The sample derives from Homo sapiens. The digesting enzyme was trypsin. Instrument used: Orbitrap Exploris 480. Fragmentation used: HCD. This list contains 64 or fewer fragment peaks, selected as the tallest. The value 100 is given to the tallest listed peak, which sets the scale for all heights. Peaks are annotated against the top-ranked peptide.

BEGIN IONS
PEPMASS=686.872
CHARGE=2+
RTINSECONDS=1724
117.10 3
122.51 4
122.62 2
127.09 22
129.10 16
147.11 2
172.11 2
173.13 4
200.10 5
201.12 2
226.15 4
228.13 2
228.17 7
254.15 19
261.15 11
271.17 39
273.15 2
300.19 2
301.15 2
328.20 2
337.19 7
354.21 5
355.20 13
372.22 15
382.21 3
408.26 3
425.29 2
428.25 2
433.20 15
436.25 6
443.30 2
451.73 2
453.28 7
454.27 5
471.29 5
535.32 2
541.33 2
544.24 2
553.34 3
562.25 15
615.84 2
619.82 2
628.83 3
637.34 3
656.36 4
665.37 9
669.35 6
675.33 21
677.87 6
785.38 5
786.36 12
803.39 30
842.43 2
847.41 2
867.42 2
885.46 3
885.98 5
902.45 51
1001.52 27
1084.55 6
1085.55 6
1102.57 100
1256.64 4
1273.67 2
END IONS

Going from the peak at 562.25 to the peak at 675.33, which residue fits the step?
The gap equals 113.08 and corresponds to leucine or isoleucine (L/I), which has a residue mass of 113.08.

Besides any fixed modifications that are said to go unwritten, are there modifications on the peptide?
Yes. To be listed: carbamylation on K2.

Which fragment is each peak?
147.11 (y(1)+); 261.15 (y(2)+); 433.20 (y(4)+); 562.25 (y(5)+); 675.33 (y(6)+); 803.39 (y(7)+); 902.45 (y(8)+); 451.73 (y(8)++); 1001.52 (y(9)+); 1102.57 (y(10)+); 1273.67 (y(11)+); 637.34 (y(11)++); 271.17 (b(2)+); 372.22 (b(3)+); 471.29 (b(4)+); 129.10 (y(1)-H2O+); 544.24 (y(5)-H2O+); 785.38 (y(7)-H2O+); 786.36 (y(7)-NH3+); 1084.55 (y(10)-H2O+); 1085.55 (y(10)-NH3+); 1256.64 (y(11)-NH3+); 628.83 (y(11)-NH3++); 254.15 (b(2)-NH3+); 354.21 (b(3)-H2O+); 355.20 (b(3)-NH3+); 453.28 (b(4)-H2O+); 454.27 (b(4)-NH3+); 553.34 (b(5)-NH3+); 443.30 (a(4)+); 677.87 (precursor-H2O++); 173.13 (internal-TV-CO); 201.12 (internal-TV); 228.13 (internal-VQ); 273.15 (internal-K[Carbamyl]T); 300.19 (internal-TVV); 428.25 (internal-TVVQ)

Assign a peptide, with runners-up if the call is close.
VK[Carbamyl]TVVQLEGDNK [probable, 90%]

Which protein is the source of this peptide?
Fatty acid-binding protein, liver (FABP1, P07148), residues 79 to 90 (not unique: other genes encoding it, 1).